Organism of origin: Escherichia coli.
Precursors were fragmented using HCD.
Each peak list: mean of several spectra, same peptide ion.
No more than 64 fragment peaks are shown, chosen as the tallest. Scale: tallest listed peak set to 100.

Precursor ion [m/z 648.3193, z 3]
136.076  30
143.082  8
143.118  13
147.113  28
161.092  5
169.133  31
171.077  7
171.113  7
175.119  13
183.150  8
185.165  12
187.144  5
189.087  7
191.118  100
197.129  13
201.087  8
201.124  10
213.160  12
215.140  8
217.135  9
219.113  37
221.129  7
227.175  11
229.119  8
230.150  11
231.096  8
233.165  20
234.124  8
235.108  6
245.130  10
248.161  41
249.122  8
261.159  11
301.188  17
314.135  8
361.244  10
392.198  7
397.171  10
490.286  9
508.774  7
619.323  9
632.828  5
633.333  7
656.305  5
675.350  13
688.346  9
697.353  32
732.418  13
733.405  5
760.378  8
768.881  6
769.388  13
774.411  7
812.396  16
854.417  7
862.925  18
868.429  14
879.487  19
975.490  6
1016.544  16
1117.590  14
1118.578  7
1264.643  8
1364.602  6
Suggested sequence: AFTSE[Methyl]EFTHFLEELTK - fair or AFTSEE[Methyl]FTHFLEELTK - speculative
Species: Escherichia coli
Interpreted peaks (first sequence):
136.076  30 <unknown>
143.082  8 <unknown>
143.118  13 <unknown>
147.113  28 <y1>
161.092  5 <int(TS-CO)>
169.133  31 <unknown>
171.077  7 <int(TS-H2O)>
171.113  7 <unknown>
175.119  13 <unknown>
183.150  8 <unknown>
185.165  12 <unknown>
187.144  5 <int(LT-CO)>
189.087  7 <int(TS)>
191.118  100 <a2>
197.129  13 <int(LT-H2O)>
201.087  8 <unknown>
201.124  10 <unknown>
213.160  12 <unknown>
215.140  8 <int(LT)>
217.135  9 <unknown>
219.113  37 <b2>
221.129  7 <int(FT-CO)>
227.175  11 <unknown>
229.119  8 <unknown>
230.150  11 <y2-H2O>
231.096  8 <int(SE[Methyl])>
233.165  20 <int(FL-CO)>
234.124  8 <unknown>
235.108  6 <unknown>
245.130  10 <unknown>
248.161  41 <y2>
249.122  8 <int(FT)>
261.159  11 <int(FL)>
301.188  17 <unknown>
314.135  8 <unknown>
361.244  10 <y3>
392.198  7 <unknown>
397.171  10 <unknown>
490.286  9 <y4>
508.774  7 <y8++>
619.323  9 <y5>
632.828  5 <y10++>
633.333  7 <y10++ M+1>
656.305  5 <unknown>
675.350  13 <unknown>
688.346  9 <y11-H2O++>
697.353  32 <y11++>
732.418  13 <y6>
733.405  5 <unknown>
760.378  8 <y12-NH3++>
768.881  6 <y12++>
769.388  13 <unknown>
774.411  7 <unknown>
812.396  16 <y13++>
854.417  7 <y14-NH3++>
862.925  18 <y14++>
868.429  14 <unknown>
879.487  19 <y7>
975.490  6 <unknown>
1016.544  16 <y8>
1117.590  14 <y9>
1118.578  7 <y9 M+1>
1264.643  8 <y10>
1364.602  6 <unknown>